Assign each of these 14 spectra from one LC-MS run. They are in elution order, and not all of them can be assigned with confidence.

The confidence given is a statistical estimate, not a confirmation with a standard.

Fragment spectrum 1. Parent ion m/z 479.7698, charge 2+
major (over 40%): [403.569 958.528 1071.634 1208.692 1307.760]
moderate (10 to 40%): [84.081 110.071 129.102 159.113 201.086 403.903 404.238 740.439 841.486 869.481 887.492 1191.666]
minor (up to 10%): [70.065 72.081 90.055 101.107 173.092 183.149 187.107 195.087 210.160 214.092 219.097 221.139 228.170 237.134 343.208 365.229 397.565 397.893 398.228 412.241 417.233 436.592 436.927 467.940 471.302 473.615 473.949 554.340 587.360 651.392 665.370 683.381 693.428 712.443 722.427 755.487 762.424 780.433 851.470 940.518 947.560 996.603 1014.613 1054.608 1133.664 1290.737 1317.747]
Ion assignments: 90.06 -> y1+ +A; 219.10 -> y2+ +E; 187.11 -> b2+ +SV; 343.21 -> b3+ +R; 471.30 -> b4+ +K; 740.44 -> b7+ +PTA; 869.48 -> b8+ +E; 201.09 -> y2-H2O+; 651.39 -> b6-H2O+; 722.43 -> b7-H2O+; 851.47 -> b8-H2O+; 159.11 -> a2+; 712.44 -> a7+; 841.49 -> a8+; 958.53 -> precursor+; 70.07 -> imm P; 72.08 -> imm V; 84.08 -> imm K-NH3; 101.11 -> imm K
Proposed sequence: SVRKPTAEA, 0.90

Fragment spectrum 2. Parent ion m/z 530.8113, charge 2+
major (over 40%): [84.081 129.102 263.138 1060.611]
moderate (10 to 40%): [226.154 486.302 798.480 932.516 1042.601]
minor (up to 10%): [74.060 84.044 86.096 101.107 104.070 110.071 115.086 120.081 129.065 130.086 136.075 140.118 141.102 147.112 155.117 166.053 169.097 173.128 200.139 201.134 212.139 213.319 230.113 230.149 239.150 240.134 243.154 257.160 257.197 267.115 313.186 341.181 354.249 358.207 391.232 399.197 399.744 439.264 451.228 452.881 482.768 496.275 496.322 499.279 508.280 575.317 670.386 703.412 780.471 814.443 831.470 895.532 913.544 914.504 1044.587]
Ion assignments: 263.14 -> y2+ +PF; 391.23 -> y3+ +K; 575.32 -> y5+ +PS; 703.41 -> y6+ +K; 831.47 -> y7+ +Q; 932.52 -> y8+ +T; 230.15 -> b2+ +KT; 358.21 -> b3+ +Q; 486.30 -> b4+ +K; 670.39 -> b6+ +PS; 798.48 -> b7+ +K; 399.74 -> b7++; 895.53 -> b8+ +P; 814.44 -> y7-NH3+; 914.50 -> y8-H2O+; 212.14 -> b2-H2O+; 341.18 -> b3-NH3+; 780.47 -> b7-H2O+; 439.26 -> b8-H2O++; 101.11 -> a1+; 1060.61 -> precursor+; 313.19 -> KPS internal; 74.06 -> imm T; 84.04 -> imm Q-NH3; 84.08 -> imm K-NH3; 120.08 -> imm F
Proposed sequence: KTQKPSKPF, 0.99

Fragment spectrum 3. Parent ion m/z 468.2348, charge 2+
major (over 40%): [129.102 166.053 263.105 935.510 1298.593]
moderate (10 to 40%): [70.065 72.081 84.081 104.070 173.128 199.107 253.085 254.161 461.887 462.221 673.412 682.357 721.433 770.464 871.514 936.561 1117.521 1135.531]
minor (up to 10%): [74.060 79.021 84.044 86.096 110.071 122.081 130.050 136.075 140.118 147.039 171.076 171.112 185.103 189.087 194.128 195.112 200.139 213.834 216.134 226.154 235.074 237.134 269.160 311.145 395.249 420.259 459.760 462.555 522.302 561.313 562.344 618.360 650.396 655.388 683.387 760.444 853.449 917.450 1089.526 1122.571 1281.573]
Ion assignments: 166.05 -> y1+ +M(ox); 253.09 -> y2+ +S; 171.11 -> b2+ +VA; 683.39 -> b7+; 189.09 -> y2-CH4SO+; 235.07 -> y2-H2O+; 269.16 -> b5-H2O++; 655.39 -> a7+; 72.08 -> imm V; 84.04 -> imm E-H2O
Proposed sequence: VARVEGASM(ox), 0.80 or VARQVESM(ox), 0.10 or something else, 0.10
The evidence is split between these peptides.

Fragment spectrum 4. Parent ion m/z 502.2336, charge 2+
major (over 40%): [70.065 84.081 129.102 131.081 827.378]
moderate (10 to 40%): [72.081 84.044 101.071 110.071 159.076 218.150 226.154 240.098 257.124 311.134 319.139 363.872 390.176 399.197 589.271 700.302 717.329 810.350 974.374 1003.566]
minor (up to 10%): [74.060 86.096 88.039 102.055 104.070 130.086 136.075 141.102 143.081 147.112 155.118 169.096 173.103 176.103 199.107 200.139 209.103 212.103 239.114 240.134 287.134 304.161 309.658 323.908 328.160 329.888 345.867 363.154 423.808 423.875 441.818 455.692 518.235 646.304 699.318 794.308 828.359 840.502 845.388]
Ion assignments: 319.14 -> y2+ +HY; 390.18 -> y3+ +A; 518.24 -> y4+ +Q; 589.27 -> y5+ +A; 717.33 -> y6+ +Q; 845.39 -> y7+ +Q; 159.08 -> b2+ +SA; 287.13 -> b3+ +Q; 700.30 -> y6-NH3+; 828.36 -> y7-NH3+; 131.08 -> a2+; 328.16 -> AQQ internal; 399.20 -> AQQA internal; 84.04 -> imm Q-NH3; 101.07 -> imm Q; 110.07 -> imm H; 136.08 -> imm Y
Proposed sequence: SAQQAQAHY, 0.99

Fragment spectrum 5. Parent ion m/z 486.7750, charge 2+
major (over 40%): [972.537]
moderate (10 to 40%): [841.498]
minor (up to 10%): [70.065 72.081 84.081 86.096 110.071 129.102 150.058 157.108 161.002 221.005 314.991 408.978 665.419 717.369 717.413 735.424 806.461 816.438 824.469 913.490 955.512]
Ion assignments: 150.06 -> y1+ +M; 717.37 -> y7+; 816.44 -> y8+ +V; 665.42 -> b6+; 735.42 -> b7-NH3+; 806.46 -> b8-NH3+; 972.54 -> precursor+; 70.07 -> imm P; 72.08 -> imm V
Proposed sequence: RVGPVRSAM, 0.90

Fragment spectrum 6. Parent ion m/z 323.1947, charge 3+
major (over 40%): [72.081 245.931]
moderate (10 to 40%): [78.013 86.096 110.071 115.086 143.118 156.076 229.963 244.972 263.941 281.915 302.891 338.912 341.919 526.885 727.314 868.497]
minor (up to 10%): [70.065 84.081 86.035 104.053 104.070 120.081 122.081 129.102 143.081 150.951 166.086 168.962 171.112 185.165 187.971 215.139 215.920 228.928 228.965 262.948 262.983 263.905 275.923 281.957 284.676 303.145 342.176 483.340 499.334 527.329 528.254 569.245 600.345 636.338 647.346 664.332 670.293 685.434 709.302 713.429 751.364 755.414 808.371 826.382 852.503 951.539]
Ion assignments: 156.08 -> y1+ +H; 342.18 -> y3+ +SV; 755.41 -> y7+; 868.50 -> y8+ +I; 527.33 -> b5+; 713.43 -> b7+ +VS; 185.17 -> a2+; 499.33 -> a5+; 685.43 -> a7+; 72.08 -> imm V; 86.10 -> imm L/I; 110.07 -> imm H
Proposed sequence: VIRSAVSVH, 0.99

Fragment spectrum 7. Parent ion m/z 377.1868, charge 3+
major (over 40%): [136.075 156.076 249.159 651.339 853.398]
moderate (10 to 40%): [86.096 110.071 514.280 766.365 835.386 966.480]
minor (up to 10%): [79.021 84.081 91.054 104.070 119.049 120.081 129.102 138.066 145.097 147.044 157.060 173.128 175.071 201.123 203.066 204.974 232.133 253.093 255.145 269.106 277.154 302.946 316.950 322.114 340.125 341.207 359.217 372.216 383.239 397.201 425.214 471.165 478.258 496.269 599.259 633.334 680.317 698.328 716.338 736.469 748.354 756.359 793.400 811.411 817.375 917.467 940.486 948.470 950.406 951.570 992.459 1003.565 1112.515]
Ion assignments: 156.08 -> y1+ +H; 255.15 -> y2+ +V; 383.24 -> y3+ +K; 514.28 -> y4+ +M; 651.34 -> y5+ +H; 766.37 -> y6+ +D; 853.40 -> y7+ +S; 966.48 -> y8+ +I; 277.15 -> b2+ +YI; 138.07 -> y1-H2O+; 496.27 -> y4-H2O+; 748.35 -> y6-H2O+; 835.39 -> y7-H2O+; 948.47 -> y8-H2O+; 249.16 -> a2+; 173.13 -> IS-CO internal; 175.07 -> SD-CO internal; 201.12 -> IS internal; 203.07 -> SD internal; 253.09 -> DH internal; 269.11 -> HM internal; 322.11 -> SDH-H2O internal; 340.13 -> SDH internal; 397.20 -> HMK internal; 471.17 -> SDHM internal; 84.08 -> imm K-NH3; 86.10 -> imm L/I; 110.07 -> imm H; 136.08 -> imm Y
Proposed sequence: YISDHMKVH, 0.99

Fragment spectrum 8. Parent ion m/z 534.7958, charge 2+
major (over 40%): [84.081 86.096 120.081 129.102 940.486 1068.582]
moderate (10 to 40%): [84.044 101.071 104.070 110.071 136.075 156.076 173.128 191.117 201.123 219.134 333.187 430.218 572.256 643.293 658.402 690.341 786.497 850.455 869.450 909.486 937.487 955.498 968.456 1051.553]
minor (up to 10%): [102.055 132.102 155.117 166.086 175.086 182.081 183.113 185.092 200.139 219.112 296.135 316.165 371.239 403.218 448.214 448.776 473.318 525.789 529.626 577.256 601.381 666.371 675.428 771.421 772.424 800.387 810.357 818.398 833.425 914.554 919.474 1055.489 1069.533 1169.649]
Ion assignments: 132.10 -> y1+ +L; 219.13 -> y2+ +S; 403.22 -> y4+ +PS; 869.45 -> y7+ +FRY; 940.49 -> y8+ +A; 200.14 -> b2+ +KA; 666.37 -> b5+ +FRY; 850.46 -> b7+ +PS; 937.49 -> b8+ +S; 201.12 -> y2-H2O+; 183.11 -> b2-NH3+; 833.43 -> b7-NH3+; 919.47 -> b8-H2O+; 909.49 -> a8+; 525.79 -> precursor-H2O++; 1068.58 -> precursor+; 84.08 -> imm K-NH3; 86.10 -> imm L/I; 120.08 -> imm F; 136.08 -> imm Y
Proposed sequence: KAFRYPSSL, 0.99

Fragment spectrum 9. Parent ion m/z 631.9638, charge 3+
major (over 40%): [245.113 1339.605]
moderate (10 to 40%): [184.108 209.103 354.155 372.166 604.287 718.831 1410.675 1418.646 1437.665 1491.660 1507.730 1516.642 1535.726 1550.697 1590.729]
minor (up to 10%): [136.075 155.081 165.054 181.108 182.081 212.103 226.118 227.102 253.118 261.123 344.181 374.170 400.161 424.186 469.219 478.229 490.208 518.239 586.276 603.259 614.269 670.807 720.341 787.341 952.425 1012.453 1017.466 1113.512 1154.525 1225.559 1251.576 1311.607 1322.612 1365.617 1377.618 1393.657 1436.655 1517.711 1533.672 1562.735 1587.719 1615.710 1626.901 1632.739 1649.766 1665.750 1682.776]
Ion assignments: 245.11 -> y2+ +PE; 344.18 -> y3+ +V; 1682.78 -> y14+; 212.10 -> b2+ +NP; 1365.62 -> b11+; 1436.66 -> b12+ +A; 718.83 -> b12++; 1550.70 -> b13+ +N; 1649.77 -> b14+ +V; 227.10 -> y2-H2O+; 1665.75 -> y14-NH3+; 1418.65 -> b12-H2O+; 1533.67 -> b13-NH3+; 1632.74 -> b14-NH3+; 184.11 -> a2+; 372.17 -> YHA internal; 374.17 -> PEF internal; 136.08 -> imm Y
Proposed sequence: NPPEFLHETYHANVPE, 0.90

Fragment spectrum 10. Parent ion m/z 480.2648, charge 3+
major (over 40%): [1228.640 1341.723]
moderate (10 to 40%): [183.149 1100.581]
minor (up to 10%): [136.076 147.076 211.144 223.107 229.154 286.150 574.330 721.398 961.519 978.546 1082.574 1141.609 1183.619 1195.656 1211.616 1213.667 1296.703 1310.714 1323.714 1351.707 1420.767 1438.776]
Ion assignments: 147.08 -> y1+ +Q; 574.33 -> y5+; 721.40 -> y6+ +F; 978.55 -> y8+ +TR; 1141.61 -> y9+ +Y; 1228.64 -> y10+ +S; 1341.72 -> y11+ +L; 211.14 -> b2+ +PL; 286.15 -> y2-NH3+; 961.52 -> y8-NH3+; 1211.62 -> y10-NH3+; 1323.71 -> y11-H2O+; 183.15 -> a2+; 1438.78 -> precursor+; 136.08 -> imm Y
Proposed sequence: PLSYTRFSLARQ, 0.99

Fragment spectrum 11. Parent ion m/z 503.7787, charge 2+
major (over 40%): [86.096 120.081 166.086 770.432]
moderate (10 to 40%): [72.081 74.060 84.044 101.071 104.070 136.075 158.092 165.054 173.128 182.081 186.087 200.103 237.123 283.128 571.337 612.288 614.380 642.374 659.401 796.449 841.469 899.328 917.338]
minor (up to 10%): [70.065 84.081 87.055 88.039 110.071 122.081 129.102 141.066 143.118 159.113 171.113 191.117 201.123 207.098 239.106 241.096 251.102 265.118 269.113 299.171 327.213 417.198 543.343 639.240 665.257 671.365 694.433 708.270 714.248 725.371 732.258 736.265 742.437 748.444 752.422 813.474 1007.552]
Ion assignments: 166.09 -> y1+ +F; 237.12 -> y2+ +A; 171.11 -> b2+ +VA; 327.21 -> b3+ +R; 571.34 -> b5+ +LM; 642.37 -> b6+ +A; 770.43 -> b7+ +Q; 841.47 -> b8+ +A; 752.42 -> b7-H2O+; 143.12 -> a2+; 543.34 -> a5+; 614.38 -> a6+; 742.44 -> a7+; 813.47 -> a8+; 200.10 -> AQ internal; 72.08 -> imm V; 84.04 -> imm Q-NH3; 86.10 -> imm L/I; 101.07 -> imm Q; 120.08 -> imm F
Proposed sequence: VARLMAQAF, 0.99

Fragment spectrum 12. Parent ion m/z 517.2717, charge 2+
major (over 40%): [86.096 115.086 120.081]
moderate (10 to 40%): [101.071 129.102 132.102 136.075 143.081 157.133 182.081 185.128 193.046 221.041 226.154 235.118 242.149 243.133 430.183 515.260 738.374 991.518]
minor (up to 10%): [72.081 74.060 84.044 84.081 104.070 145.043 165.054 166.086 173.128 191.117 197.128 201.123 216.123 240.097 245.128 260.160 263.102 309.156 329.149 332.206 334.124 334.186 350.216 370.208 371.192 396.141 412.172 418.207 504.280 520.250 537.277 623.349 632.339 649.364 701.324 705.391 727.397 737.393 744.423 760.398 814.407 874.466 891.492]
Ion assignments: 182.08 -> y1+ +Y; 329.15 -> y2+ +F; 705.39 -> b7+; 74.06 -> imm T; 84.08 -> imm K-NH3; 86.10 -> imm L/I; 120.08 -> imm F; 136.08 -> imm Y
Proposed sequence: KAITAGYFY, 0.90

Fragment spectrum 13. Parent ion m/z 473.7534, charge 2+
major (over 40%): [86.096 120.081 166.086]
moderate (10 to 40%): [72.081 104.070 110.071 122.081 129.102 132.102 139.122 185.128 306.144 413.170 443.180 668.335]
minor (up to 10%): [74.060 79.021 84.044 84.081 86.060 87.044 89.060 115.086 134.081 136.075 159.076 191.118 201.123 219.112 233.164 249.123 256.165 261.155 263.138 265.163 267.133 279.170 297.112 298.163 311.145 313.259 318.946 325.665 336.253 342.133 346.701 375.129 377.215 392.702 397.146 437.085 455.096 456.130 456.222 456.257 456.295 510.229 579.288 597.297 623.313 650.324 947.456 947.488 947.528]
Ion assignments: 166.09 -> y1+ +F; 279.17 -> y2+ +L; 597.30 -> b6+; 668.34 -> b7+ +A; 579.29 -> b6-H2O+; 650.32 -> b7-H2O+; 325.67 -> b7-H2O++; 74.06 -> a1+; 185.13 -> LA internal; 201.12 -> SL internal; 86.10 -> imm L/I; 110.07 -> imm H; 120.08 -> imm F
Proposed sequence: TAHSSLALF, 0.75 or something else, 0.25

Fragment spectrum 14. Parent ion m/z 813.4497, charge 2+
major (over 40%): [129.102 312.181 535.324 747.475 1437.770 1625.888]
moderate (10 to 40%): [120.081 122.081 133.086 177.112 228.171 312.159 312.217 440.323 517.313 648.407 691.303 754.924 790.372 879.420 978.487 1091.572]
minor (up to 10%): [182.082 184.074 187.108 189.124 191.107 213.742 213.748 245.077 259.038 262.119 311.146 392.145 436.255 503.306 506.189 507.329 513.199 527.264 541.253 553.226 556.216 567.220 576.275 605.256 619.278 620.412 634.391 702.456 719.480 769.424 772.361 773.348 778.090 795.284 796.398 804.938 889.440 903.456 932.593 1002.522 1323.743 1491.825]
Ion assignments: 189.12 -> y2+ +VA; 879.42 -> y8+; 978.49 -> y9+ +V; 1091.57 -> y10+ +L; 436.26 -> b4+; 535.32 -> b5+ +V; 648.41 -> b6+ +L; 747.48 -> b7+ +V; 932.59 -> b9+ +GK; 1437.77 -> b13+; 517.31 -> b5-H2O+; 507.33 -> a5+; 620.41 -> a6+; 719.48 -> a7+; 804.94 -> precursor-NH3++; 1625.89 -> precursor+; 392.15 -> FED internal; 440.32 -> VKVL internal; 506.19 -> NFED internal; 120.08 -> imm F
Proposed sequence: (pyro)-QPVKVLVGKNFEDVA, 0.90

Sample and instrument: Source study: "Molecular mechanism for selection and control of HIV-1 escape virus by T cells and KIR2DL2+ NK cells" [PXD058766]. Species listed for the study: Homo sapiens and Human immunodeficiency virus 1. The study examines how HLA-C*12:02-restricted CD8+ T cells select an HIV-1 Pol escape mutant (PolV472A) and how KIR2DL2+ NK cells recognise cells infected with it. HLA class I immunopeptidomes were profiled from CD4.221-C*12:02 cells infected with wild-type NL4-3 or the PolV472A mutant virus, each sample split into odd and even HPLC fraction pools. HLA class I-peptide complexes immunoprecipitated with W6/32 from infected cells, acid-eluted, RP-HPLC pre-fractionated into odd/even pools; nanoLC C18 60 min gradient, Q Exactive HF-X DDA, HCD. Sample conditions: strain: CD4.221-C*12:02; material: B lymphoblastoid cells; treatment: HIV-1 NL4-3 infection; genotype: virus wild type; time: 3 days post infection; extract: HLA class I peptides (W6/32 immunoprecipitation); fraction: odd fraction pool. No enzymatic digestion preceded the measurement of these peptides.